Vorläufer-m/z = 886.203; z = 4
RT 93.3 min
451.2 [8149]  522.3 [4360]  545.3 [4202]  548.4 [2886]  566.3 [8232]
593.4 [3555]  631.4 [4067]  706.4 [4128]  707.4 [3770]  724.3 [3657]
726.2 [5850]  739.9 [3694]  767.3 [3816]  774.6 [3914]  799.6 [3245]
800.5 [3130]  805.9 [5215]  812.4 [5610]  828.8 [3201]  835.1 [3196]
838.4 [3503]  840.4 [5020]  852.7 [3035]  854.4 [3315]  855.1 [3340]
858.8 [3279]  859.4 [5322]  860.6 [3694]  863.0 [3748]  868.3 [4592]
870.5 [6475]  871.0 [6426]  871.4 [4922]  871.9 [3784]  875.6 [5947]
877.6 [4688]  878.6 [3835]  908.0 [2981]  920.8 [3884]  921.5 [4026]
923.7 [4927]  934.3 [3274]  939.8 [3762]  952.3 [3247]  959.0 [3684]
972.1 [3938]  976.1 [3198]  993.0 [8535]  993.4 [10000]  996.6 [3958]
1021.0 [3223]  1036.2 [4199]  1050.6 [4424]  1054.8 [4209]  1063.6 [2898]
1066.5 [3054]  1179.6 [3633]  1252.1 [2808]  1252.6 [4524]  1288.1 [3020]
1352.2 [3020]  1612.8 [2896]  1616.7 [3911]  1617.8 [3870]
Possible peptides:
1. [+304.2071]-LVNEVTEFAK[+304.2071]TC[+57.0215]VADESAENC[+57.0215]DK[+304.2071] - 0.90
Mods: a TMTpro tag on the N-terminus, a TMTpro tag on K10, carbamidomethylation on C12, carbamidomethylation on C21 and a TMTpro tag on K23
Calculated monoisotopic mass: 3540.7898 Da
Intensity explained: 22%
Bonds covered: 10 of 22
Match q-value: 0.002
Precursor neutral mass: 3540.783 Da
Residues the ladder does not order: L1-N3, E4-V5, T6-K10, C12-V13, A14-S17, A18-E19
Fragment assignments: 451.2 y1+ | 548.4 y2-H2O+ | 566.3 y2+ | 631.4 b3+ | 726.2 y3+ | 840.4 y4+ | 859.4 b5+ | 860.6 b5+ iso1 | 870.5 b10++ | 921.5 b11++ | 1050.6 b13++ | 1252.1 b17++

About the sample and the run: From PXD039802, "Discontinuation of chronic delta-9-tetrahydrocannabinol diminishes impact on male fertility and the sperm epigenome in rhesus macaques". Origin (species): Macaca mulatta. Experimental condition: run type: fraction series; material: seminal fluid; mixed conditions: pre-THC, moderate THC, heavy THC and post-discontinuation samples plus pooled reference. The proteins underwent trypsin digestion. Note that the instrument was Orbitrap Fusion. Fragment masses are of low resolution, good to about 0.5 m/z.